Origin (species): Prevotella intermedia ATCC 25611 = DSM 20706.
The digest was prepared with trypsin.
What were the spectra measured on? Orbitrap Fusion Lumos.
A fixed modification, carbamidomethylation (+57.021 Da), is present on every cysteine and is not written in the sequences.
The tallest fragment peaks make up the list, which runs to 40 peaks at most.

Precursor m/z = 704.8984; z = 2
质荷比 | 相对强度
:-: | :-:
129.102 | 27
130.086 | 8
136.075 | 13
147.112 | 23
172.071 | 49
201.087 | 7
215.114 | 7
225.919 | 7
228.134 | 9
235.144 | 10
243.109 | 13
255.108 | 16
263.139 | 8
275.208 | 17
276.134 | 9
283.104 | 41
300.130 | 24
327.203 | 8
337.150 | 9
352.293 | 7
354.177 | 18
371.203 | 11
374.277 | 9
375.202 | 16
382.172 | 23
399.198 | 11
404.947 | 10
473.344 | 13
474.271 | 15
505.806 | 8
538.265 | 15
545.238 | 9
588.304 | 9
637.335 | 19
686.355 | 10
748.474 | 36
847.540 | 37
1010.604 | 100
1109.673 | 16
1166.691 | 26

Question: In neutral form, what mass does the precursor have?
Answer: By the relation M = (m/z − 1.00728) × 2, M is 1407.782 Da.

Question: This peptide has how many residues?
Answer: 13 residues in total.

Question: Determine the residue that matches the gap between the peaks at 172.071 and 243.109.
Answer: The observed gap, 71.038, agrees with the residue mass of alanine (A), 71.037.

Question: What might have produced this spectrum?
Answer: GNAGVYVFQVVKK, 99%

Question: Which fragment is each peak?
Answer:
147.11 y1
275.21 y2
374.28 y3
473.34 y4
748.47 y6
847.54 y7
1010.60 y8
505.81 y8(2+)
1109.67 y9
1166.69 y10
172.07 b2
243.11 b3
300.13 b4
399.20 b5
129.10 y1-H2O
130.09 y1-NH3
283.10 b4-NH3
382.17 b5-NH3
545.24 b6-NH3
215.11 a3
371.20 a5
228.13 QV internal
235.14 VY-CO internal
263.14 VY internal
276.13 FQ internal
327.20 QVV internal
375.20 VFQ internal
474.27 VFQV internal
538.27 YVFQ internal
136.08 immonium Y

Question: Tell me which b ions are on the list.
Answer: b2, b3, b4 and b5.